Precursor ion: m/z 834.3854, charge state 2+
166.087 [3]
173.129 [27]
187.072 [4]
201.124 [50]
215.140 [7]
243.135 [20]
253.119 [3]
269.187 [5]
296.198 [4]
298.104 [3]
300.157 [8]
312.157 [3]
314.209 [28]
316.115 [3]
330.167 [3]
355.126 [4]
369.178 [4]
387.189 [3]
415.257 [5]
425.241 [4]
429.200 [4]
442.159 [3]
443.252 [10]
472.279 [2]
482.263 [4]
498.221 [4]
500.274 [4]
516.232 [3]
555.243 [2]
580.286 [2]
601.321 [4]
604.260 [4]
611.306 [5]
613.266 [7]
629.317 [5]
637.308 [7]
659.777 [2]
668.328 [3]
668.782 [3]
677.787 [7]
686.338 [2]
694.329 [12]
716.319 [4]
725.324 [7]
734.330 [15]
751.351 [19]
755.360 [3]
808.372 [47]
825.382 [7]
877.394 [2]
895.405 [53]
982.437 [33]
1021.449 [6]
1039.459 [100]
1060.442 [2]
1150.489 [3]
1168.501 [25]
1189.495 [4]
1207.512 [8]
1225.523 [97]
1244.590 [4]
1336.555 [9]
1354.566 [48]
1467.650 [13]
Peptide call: SLLEGEGSSGGGGRGGGSF
Estimated confidence: 0.99
Modifications: none | Elemental formula: C67H106N22O28 | Calculated mass: 1666.7547 Da | Precursor mass error: +0.9 ppm | Precursor neutral mass: 1666.756 Da | Cleavage: one end was not made by the enzyme
Fragment assignments:
- y1 +F, 166.087
- y2 +S, 253.119
- y6, 580.286
- y7 +G, 637.308
- y8 +G, 694.329
- y9 +G, 751.351
- y10 +G, 808.372
- y11 +S, 895.405
- y12 +S, 982.437
- y13 +G, 1039.459
- y14 +E, 1168.501
- y15 +G, 1225.523
- y15++, 613.266
- y16 +E, 1354.566
- y16++, 677.787
- y17 +L, 1467.650
- y17++, 734.330
- b2 +SL, 201.124
- b3 +L, 314.209
- b4 +E, 443.252
- b5 +G, 500.274
- b6 +E, 629.317
- b7 +G, 686.338
- b14, 1244.590
- y11-H2O, 877.394
- y13-H2O, 1021.449
- y14-H2O, 1150.489
- y15-H2O, 1207.512
- y15-H2O++, 604.260
- y16-H2O, 1336.555
- y16-H2O++, 668.782
- y17-H2O++, 725.324
- b3-H2O, 296.198
- b4-H2O, 425.241
- b5-H2O, 482.263
- b6-H2O, 611.306
- b7-H2O, 668.328
- b8-H2O, 755.360
- a2, 173.129
- a4, 415.257
- a5, 472.279
- a6, 601.321
- precursor-H2O++, 825.382
- internal EG, 187.072
- internal LE-CO, 215.140
- internal LE, 243.135
- internal EGE-H2O, 298.104
- internal LEG, 300.157
- internal EGE, 316.115
- internal LEGE, 429.200

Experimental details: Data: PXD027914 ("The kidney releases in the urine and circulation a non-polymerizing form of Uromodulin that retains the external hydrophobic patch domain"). Sample from Homo sapiens. Proteolytic enzyme: chymotrypsin. The technique used to fragment the peptides was HCD.